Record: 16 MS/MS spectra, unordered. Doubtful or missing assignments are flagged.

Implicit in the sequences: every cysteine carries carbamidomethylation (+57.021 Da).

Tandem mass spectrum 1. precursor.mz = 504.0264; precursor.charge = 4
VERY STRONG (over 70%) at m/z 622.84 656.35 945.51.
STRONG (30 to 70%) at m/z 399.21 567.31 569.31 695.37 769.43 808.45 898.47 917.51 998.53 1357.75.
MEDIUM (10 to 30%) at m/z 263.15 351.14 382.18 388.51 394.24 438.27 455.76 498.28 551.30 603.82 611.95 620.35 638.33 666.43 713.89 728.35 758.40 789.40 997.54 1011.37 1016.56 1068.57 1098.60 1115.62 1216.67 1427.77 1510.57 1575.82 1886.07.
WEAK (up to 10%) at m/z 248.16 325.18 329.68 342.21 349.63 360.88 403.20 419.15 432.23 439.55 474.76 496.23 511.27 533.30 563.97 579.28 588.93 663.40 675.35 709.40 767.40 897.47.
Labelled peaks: 399.21: y3+ | 498.28: y4+ | 569.31: y5+ | 656.35: y6+ | 769.43: y7+ | 898.47: y8+ | 997.54: y9+ | 1068.57: y10+ | 1575.82: y14+ | 325.18: b3+ | 438.27: b4+ | 567.31: b5+ | 695.37: b6+ | 808.45: b7+ | 945.51: b8+ | 1016.56: b9+ | 1115.62: b10+ | 622.84: b11++ | 1357.75: b12+ | 758.40: b14++ | 382.18: y3-NH3+ | 551.30: y5-H2O+ | 638.33: y6-H2O+ | 998.53: b9-H2O+ | 1098.60: b10-NH3+ | 1427.77: b13-NH3+ | 713.89: b13-H2O++ | 917.51: a8+
Proposed sequence: QLT[Dehydrated]LEQLHAVEISAVHSR
How sure: low, 60%
Could also be: QLTLE[Dehydrated]QLHAVEISAVHSR (very low, 15%)

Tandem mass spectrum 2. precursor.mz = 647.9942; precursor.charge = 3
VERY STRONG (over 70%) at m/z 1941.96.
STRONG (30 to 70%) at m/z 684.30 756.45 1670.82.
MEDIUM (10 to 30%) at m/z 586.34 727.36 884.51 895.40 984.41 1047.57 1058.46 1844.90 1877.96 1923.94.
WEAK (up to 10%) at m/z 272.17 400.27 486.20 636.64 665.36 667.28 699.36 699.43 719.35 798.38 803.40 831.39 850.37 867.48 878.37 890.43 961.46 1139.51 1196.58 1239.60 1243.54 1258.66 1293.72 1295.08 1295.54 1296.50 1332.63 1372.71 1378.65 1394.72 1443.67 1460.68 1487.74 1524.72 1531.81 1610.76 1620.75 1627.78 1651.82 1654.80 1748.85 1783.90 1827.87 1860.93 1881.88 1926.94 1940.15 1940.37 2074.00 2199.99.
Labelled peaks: 272.17: y2+ | 400.27: y3+ | 586.34: y4+ | 699.43: y5+ | 756.45: y6+ | 884.51: y7+ | 1047.57: y8+ | 1258.66: y10+ | 1372.71: y11+ | 1487.74: y12+ | 1844.90: y15+ | 684.30: b6+ | 895.40: b8+ | 1058.46: b9+ | 1243.54: b11+ | 867.48: y7-NH3+ | 1827.87: y15-NH3+ | 667.28: b6-NH3+ | 831.39: b8-CH4SO+ | 878.37: b8-NH3+ | 1941.96: precursor+
Proposed sequence: PPM[Oxidation]IDNPNYQGIWKPR
How sure: high, 95%
Explained intensity: 53%
Cleavages seen: 11 of 15
Order taken from the database: P2-I4, P7-N8, P15-R16

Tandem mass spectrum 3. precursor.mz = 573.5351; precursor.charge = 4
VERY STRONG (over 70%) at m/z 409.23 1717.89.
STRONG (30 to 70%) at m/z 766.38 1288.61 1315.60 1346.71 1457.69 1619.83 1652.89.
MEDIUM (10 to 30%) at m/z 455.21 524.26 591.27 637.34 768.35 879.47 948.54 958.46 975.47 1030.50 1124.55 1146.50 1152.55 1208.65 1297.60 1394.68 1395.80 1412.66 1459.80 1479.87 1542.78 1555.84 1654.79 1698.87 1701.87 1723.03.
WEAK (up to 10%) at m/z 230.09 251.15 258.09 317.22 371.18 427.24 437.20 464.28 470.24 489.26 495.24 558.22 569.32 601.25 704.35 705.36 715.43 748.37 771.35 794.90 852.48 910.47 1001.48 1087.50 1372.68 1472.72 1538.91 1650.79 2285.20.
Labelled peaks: 409.23: y3+ | 524.26: y4+ | 637.34: y5+ | 766.38: y6+ | 879.47: y7+ | 455.21: b4+ | 495.24: b8++ | 1152.55: b9+ | 1315.60: b10+ | 1412.66: b11+ | 1654.79: b13+ | 748.37: y6-H2O+ | 437.20: b4-H2O+ | 1297.60: b10-H2O+ | 1124.55: a9+ | 601.25: int HHYY
Proposed sequence: ELT[Dehydrated]ELFHHYYPIEIDPHR
How sure: low, 50%
Could also be: ELTE[Dehydrated]LFHHYYPIEIDPHR (very low, 20%); E[Dehydrated]LTELFHHYYPIEIDPHR (very low, 20%)

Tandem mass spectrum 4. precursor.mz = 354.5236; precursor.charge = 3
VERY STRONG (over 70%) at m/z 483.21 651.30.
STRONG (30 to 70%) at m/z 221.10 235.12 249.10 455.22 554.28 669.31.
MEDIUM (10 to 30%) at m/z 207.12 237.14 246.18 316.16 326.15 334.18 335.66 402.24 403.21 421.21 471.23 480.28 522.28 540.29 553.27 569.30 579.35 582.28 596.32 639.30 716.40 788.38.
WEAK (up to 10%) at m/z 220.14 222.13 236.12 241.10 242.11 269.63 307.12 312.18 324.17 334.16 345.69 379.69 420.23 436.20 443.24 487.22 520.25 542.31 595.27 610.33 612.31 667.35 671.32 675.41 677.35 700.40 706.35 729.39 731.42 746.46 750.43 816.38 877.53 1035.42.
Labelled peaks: 246.18: y2+ | 480.28: y4+ | 579.35: y5+ | 716.40: y6+ | 249.10: b2+ | 483.21: b4+ | 242.11: b4++ | 582.28: b5+ | 669.31: b6+ | 816.38: b7+ | 651.30: b6-H2O+ | 326.15: b6-H2O++ | 221.10: a2+ | 455.22: a4+ | 554.28: a5+ | 788.38: a7+ | 235.12: int HP | 237.14: int HV | 324.17: int HVS | 471.23: int HVSF
Proposed sequence: [Glu->pyro-Glu]-EHPHVSFVK
How sure: low, 55%

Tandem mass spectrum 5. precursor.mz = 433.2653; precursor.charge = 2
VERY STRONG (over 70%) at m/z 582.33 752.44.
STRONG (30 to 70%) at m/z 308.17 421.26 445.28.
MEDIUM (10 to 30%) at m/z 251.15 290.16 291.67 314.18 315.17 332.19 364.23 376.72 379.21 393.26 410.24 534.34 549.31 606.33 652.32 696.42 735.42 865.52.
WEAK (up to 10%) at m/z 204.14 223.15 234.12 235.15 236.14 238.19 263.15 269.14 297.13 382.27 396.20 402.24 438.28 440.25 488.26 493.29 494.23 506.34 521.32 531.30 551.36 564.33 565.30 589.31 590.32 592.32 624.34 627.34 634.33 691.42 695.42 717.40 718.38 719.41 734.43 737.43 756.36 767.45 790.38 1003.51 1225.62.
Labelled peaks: 204.14: y2+ | 332.19: y3+ | 445.28: y4+ | 582.33: y5+ | 291.67: y5++ | 695.42: y6+ | 752.44: y7+ | 376.72: y7++ | 421.26: b4+ | 534.34: b5+ | 719.41: b7+ | 314.18: y3-H2O+ | 315.17: y3-NH3+ | 565.30: y5-NH3+ | 735.42: y7-NH3+ | 393.26: a4+ | 506.34: a5+ | 691.42: a7+ | 865.52: precursor+ | 223.15: int LH-CO | 251.15: int LH | 308.17: int GLH | 364.23: int LHL | 379.21: int HLQ
Proposed sequence: LGLHLQGK
How sure: very high, 99%
Explained intensity: 70%
Cleavages seen: 7 of 7
Order taken from the database: none

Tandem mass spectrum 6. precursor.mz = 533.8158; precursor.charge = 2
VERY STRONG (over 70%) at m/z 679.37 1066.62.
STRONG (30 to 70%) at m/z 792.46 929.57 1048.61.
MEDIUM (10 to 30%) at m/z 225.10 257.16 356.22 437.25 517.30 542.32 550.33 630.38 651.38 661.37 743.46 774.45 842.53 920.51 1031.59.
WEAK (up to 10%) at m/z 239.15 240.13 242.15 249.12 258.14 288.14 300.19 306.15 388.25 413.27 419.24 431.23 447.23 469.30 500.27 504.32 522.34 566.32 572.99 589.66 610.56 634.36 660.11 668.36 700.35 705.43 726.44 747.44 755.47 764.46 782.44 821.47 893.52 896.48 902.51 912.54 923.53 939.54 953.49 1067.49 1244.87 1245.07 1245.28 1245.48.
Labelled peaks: 388.25: y3+ | 517.30: y4+ | 630.38: y5+ | 743.46: y6+ | 842.53: y7+ | 929.57: y8+ | 225.10: b2+ | 437.25: b4+ | 550.33: b5+ | 679.37: b6+ | 792.46: b7+ | 920.51: b8+ | 257.16: y2-H2O+ | 258.14: y2-NH3+ | 500.27: y4-NH3+ | 726.44: y6-NH3+ | 912.54: y8-NH3+ | 306.15: b3-H2O+ | 419.24: b4-H2O+ | 661.37: b6-H2O+ | 774.45: b7-H2O+ | 902.51: b8-H2O+ | 522.34: a5+ | 651.38: a6+ | 764.46: a7+ | 1066.62: precursor+ | 242.15: int IQ | 300.19: int SVL | 356.22: int LLE | 413.27: int SVLL | 469.30: int LLEI
Proposed sequence: HSVLLEIQK
How sure: very high, 99%
Explained intensity: 73%
Cleavages seen: 8 of 8
Order taken from the database: none

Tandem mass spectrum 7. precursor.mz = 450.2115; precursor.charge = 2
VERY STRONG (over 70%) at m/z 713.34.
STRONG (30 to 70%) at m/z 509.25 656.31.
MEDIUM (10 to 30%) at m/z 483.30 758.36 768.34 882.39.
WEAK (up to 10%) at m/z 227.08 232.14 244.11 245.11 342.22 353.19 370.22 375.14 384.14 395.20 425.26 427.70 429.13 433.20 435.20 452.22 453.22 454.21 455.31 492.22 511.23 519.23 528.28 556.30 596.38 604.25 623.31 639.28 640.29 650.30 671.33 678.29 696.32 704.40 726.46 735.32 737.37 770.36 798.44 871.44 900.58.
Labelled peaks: 232.14: y2+ | 395.20: y3+ | 452.22: y4+ | 509.25: y5+ | 656.31: y6+ | 713.34: y7+ | 244.11: b2+ | 435.20: y4-NH3+ | 492.22: y5-NH3+ | 639.28: y6-NH3+
Proposed sequence: WGFGGYGR
How sure: very high, 99%
Explained intensity: 62%
Cleavages seen: 6 of 7
Order taken from the database: G7-R8

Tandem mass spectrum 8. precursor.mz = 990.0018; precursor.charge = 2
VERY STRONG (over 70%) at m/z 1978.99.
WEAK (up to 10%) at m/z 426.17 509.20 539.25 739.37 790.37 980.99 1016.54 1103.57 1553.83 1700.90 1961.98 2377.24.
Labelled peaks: 509.20: y4+ | 790.37: y7+ | 1016.54: y9+ | 1103.57: y10+ | 1553.83: y14+ | 1700.90: y15+ | 426.17: b3+ | 539.25: b4+ | 980.99: precursor-H2O++ | 1978.99: precursor+
Proposed sequence: DYFLLSHSLLPALCDSK
How sure: high, 90%
Explained intensity: 96%
Cleavages seen: 7 of 16
Order taken from the database: D1-Y2, L5-H7, P11-L13, C14-K17

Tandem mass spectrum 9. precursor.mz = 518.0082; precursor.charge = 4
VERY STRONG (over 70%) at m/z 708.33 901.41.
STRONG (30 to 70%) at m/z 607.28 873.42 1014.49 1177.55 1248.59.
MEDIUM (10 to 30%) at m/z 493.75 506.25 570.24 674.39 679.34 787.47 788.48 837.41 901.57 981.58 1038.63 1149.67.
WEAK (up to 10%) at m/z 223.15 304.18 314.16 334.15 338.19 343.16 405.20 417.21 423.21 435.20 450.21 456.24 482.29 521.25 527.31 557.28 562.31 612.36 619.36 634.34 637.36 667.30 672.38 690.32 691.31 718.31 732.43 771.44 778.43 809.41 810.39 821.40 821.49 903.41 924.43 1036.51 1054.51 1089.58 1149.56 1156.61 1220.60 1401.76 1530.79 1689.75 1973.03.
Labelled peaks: 338.19: y2+ | 607.28: y5+ | 708.33: y6+ | 821.40: y7+ | 423.21: b3+ | 570.24: b4+ | 667.30: b5+ | 334.15: b5++ | 901.41: b7+ | 1014.49: b8+ | 1177.55: b9+ | 1248.59: b10+ | 690.32: y6-H2O+ | 691.31: y6-NH3+ | 405.20: b3-H2O+ | 506.25: b4-CH4SO+ | 837.41: b7-CH4SO+ | 873.42: a7+ | 1149.56: a9+ | 1220.60: a10+
Proposed sequence: RHEM[Oxidation]PPHIYAITDT[Dehydrated]AYR
How sure: low, 60%
Could also be: RHEM[Oxidation]PPHIYAITD[Dehydrated]TAYR (very low, 25%)

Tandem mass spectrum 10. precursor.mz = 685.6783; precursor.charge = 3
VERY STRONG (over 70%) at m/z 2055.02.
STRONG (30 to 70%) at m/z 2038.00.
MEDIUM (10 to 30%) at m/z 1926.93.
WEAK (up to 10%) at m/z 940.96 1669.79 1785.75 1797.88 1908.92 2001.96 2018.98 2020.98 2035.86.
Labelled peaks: nothing assigned
Proposed sequence: not identified

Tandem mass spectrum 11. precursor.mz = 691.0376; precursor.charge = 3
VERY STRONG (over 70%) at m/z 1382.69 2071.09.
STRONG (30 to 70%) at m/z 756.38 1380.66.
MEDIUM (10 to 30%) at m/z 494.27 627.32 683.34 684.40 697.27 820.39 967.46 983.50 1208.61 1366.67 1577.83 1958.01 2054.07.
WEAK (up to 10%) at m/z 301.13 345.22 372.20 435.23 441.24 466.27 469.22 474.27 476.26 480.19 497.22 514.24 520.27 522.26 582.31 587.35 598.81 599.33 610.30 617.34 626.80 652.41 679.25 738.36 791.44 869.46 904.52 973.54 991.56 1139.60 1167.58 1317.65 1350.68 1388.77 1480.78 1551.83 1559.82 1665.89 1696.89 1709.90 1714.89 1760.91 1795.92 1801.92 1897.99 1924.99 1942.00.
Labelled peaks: 520.27: y5+ | 683.34: y6+ | 820.39: y7+ | 967.46: y8+ | 1167.58: y10+ | 1480.78: y13+ | 1577.83: y14+ | 1714.89: y15+ | 1801.92: y16+ | 1958.01: y18+ | 494.27: b5+ | 791.44: b8+ | 904.52: b9+ | 991.56: b10+ | 1388.77: b13+ | 1551.83: b14+ | 1709.90: b16+ | 1924.99: b18+ | 1350.68: y12-NH3+ | 1559.82: y14-H2O+ | 1696.89: y15-H2O+ | 476.26: b5-H2O+ | 973.54: b10-H2O+ | 466.27: a5+ | 2071.09: precursor+ | 435.23: int SHPL
Proposed sequence: IGVSHPLSISIFHYGTSQK
How sure: very high, 99%
Explained intensity: 43%
Cleavages seen: 14 of 18
Order taken from the database: G2-V3, L7-S8, G15-T16, S17-Q18

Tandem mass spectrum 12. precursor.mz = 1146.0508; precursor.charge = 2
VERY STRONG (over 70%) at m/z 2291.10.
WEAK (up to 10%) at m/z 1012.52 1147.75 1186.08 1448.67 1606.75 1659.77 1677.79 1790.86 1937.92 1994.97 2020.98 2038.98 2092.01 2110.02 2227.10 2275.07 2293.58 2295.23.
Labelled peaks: 1448.67: b13+ | 1606.75: b15+ | 1677.79: b16+ | 1790.86: b17+ | 1937.92: b18+ | 2038.98: b19+ | 2110.02: b20+ | 1659.77: b16-H2O+ | 2020.98: b19-H2O+ | 2092.01: b20-H2O+ | 2291.10: precursor+
Proposed sequence: M[Oxidation]THHHPTGYLGSLASALFTAY
How sure: low, 55%
Could also be: MTHHHP[Oxidation]TGYLGSLASALFTAY (very low, 10%); MTH[Oxidation]HHPTGYLGSLASALFTAY (very low, 5%); MTHH[Oxidation]HPTGYLGSLASALFTAY (very low, 5%)

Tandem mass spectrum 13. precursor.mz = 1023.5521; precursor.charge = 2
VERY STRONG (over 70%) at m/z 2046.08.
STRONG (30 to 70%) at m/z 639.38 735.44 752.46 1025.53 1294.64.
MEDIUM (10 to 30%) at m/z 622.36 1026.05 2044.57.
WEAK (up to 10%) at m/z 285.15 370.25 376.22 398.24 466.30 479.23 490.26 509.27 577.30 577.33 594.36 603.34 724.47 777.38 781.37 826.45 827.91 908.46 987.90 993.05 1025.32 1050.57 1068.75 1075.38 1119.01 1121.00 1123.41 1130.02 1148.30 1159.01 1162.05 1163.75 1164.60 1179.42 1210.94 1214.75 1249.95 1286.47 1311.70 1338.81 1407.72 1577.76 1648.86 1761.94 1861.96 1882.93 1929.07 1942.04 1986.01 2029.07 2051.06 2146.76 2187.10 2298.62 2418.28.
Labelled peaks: 376.22: y3+ | 490.26: y4+ | 603.34: y5+ | 1294.64: y11+ | 1407.72: y12+ | 1648.86: y14+ | 1761.94: y15+ | 285.15: b3+ | 398.24: b4+ | 639.38: b6+ | 752.46: b7+ | 509.27: b5-NH3+ | 622.36: b6-NH3+ | 735.44: b7-NH3+ | 370.25: a4+ | 724.47: a7+
Proposed sequence: GNLLQLLPDQGFFLNTQK
How sure: high, 90%
Explained intensity: 39%
Cleavages seen: 7 of 17
Order taken from the database: G1-L3, Q5-L6, P8-F13, T16-K18

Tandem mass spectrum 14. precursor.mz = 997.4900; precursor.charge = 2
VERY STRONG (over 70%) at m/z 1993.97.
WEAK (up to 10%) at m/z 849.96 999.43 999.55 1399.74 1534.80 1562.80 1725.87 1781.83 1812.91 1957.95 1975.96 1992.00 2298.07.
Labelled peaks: 1781.83: y17+ | 1399.74: b15+ | 1562.80: b16+ | 1725.87: b17+ | 1812.91: b18+ | 1534.80: a16+ | 1993.97: precursor+
Proposed sequence: LVGVLVHSGQASGGHYYSY
How sure: high, 90%
Explained intensity: 90%
Cleavages seen: 5 of 18
Order taken from the database: L1-V2, G3-H15

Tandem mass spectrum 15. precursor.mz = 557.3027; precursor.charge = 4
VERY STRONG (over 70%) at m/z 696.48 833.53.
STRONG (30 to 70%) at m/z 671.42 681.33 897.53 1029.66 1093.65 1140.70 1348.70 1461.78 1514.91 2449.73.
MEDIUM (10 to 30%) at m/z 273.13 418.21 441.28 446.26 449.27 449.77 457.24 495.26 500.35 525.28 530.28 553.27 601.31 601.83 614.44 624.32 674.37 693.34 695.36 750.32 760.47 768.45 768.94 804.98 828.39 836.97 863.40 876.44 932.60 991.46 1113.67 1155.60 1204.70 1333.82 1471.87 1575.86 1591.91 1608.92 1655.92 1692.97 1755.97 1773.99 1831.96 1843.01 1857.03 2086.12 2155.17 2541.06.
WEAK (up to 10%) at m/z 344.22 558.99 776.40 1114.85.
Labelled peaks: 500.35: y4+ | 760.47: y6+ | 897.53: y7+ | 449.27: y7++ | 1093.65: y9+ | 768.45: y13++ | 836.97: y14++ | 1773.99: y15+ | 2155.17: y18+ | 696.48: y6-CH4SO+ | 833.53: y7-CH4SO+ | 932.60: y8-CH4SO+ | 1029.66: y9-CH4SO+ | 1204.70: y10-NH3+ | 1471.87: y13-CH4SO+ | 1608.92: y14-CH4SO+ | 1655.92: y14-NH3+ | 1755.97: y15-H2O+
Proposed sequence: AAYFTHSNLQPVHM[Oxidation]ILVLR
How sure: high, 90%
Explained intensity: 39%
Cleavages seen: 8 of 18
Order taken from the database: A2-F4, S7-Q10, P11-V12, M14-I15, L16-R19

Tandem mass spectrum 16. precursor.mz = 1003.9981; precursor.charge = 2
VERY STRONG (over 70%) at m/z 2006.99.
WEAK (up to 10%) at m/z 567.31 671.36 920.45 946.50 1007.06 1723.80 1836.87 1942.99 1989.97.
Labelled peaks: 567.31: y5+ | 946.50: y8+ | 1723.80: y14+ | 1836.87: y15+ | 2006.99: precursor+
Proposed sequence: GIICM[Oxidation]EDLIHEIYTVGK
How sure: high, 90%
Explained intensity: 90%
Cleavages seen: 4 of 16
Order taken from the database: G1-I2, C4-I9, H10-I12, Y13-K17

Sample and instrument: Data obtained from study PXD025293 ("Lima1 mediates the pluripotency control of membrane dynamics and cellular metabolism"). The material is from Mus musculus. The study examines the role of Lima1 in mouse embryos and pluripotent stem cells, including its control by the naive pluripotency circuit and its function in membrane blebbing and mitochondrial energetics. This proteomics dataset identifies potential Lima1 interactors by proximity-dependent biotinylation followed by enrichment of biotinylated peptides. Enzyme: trypsin. MS instrument: timsTOF Pro. Processing: isotope clusters collapsed and converted to charge 1; other peaks left as measured.